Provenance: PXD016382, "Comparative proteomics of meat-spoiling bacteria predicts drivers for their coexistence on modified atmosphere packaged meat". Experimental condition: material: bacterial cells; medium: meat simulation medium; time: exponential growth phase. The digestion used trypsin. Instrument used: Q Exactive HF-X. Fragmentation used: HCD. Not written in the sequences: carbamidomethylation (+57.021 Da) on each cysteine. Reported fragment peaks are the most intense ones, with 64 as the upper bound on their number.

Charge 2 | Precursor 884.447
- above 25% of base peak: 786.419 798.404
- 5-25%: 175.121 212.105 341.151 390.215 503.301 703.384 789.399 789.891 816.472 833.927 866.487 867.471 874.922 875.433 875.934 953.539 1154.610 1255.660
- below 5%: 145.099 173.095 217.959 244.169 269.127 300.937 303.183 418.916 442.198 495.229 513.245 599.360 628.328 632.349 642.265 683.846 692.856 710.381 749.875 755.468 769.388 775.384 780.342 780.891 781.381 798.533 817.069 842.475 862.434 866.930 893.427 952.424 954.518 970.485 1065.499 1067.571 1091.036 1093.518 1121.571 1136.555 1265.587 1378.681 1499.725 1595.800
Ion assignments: 145.099 a2, 173.095 b2, 175.121 y1, 212.105 PN internal, 303.183 y2, 341.151 PNE internal, 390.215 y3, 442.198 PNET internal, 495.229 b5-H2O, 503.301 y4, 513.245 b5, 628.328 y11^2, 632.349 y5, 683.846 y12-H2O^2, 692.856 y12^2, 703.384 y6, 749.875 y13^2, 789.399 y14-H2O^2, 789.891 y14-NH3^2, 798.404 y14^2, 816.472 y7, 833.927 y15^2, 875.433 precursor-H2O^2, 875.934 precursor-NH3^2, 952.424 b9, 953.539 y8, 1065.499 b10, 1067.571 y9, 1136.555 b11, 1154.610 y10, 1255.660 y11, 1265.587 b12, 1378.681 b13, 1595.800 y14
Possible identities:
* TAPNETSNHIAELSQR: 99%
Modified residues: none
Calculated monoisotopic mass: 1766.8547 Da
Bonds covered: 15 of 15
Observed mass: 1766.879 Da